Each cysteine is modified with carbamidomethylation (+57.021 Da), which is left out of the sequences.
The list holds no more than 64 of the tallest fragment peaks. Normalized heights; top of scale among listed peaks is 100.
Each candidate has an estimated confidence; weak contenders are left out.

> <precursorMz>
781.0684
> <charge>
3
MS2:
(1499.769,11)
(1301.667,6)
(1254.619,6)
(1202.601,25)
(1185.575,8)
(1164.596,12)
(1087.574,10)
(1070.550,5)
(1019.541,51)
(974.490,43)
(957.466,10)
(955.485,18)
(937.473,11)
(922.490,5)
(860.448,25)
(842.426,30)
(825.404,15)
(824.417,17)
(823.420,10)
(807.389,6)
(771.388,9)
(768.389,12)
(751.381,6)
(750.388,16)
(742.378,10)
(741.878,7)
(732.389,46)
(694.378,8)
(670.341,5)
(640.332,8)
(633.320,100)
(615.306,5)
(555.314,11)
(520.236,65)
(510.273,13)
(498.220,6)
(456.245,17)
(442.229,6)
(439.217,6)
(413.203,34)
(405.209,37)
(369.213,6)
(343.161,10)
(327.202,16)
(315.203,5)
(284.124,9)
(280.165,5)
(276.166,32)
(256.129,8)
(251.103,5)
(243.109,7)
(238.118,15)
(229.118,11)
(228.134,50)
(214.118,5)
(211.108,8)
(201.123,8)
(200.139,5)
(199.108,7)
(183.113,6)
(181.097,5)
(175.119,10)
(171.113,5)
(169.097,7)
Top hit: LNVEVDTAPTVDLNQVLN[+0.9840]ETR
Chance of being right: 0.99
Mods: deamidation on N18
Chemical formula: C99H165N27O38
Monoisotopic mass: 2340.1809 Da
Mass error: +1.1 ppm
Explained intensity: 79%
Bonds covered: 18 of 20
Taxon: Homo sapiens
Residues whose order the peaks leave open: L1-N2, P9-T10
Marked peaks:
ion	m/z
y1	175.119
y2	276.166
y3	405.209
y4	520.236
y5	633.320
y6	732.389
y7	860.448
y8	974.490
y9	1087.574
y10	1202.601
y11	1301.667
y13	1499.769
y13²⁺	750.388
b2	228.134
b3	327.202
b4	456.245
b5	555.314
b6	670.341
b7	771.388
b8	842.426
b12	1254.619
y5-H2O	615.306
y8-NH3	957.466
y9-NH3	1070.550
y10-NH3	1185.575
y13-NH3²⁺	741.878
b2-NH3	211.108
b4-NH3	439.217
b8-H2O	824.417
b8-NH3	825.404
a2	200.139
internal-AP	169.097
internal-PT-CO	171.113
internal-PT-H2O	181.097
internal-TV-H2O	183.113
internal-PT	199.108
internal-TV	201.123
internal-NV	214.118
internal-VE	229.118
internal-NQ	243.109
internal-NVE	343.161
internal-APTV	369.213
internal-PTVD	413.203
internal-NVEV	442.229
internal-PTVDLN	640.332
y13-NH3²⁺ 13C	742.378

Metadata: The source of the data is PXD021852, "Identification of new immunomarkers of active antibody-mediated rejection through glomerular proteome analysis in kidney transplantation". The sample was prepared from Homo sapiens. Conditions of this sample: material: laser-microdissected glomeruli from FFPE kidney allograft biopsy. The protease here was trypsin. Measurements were performed with Orbitrap Fusion Lumos as the instrument.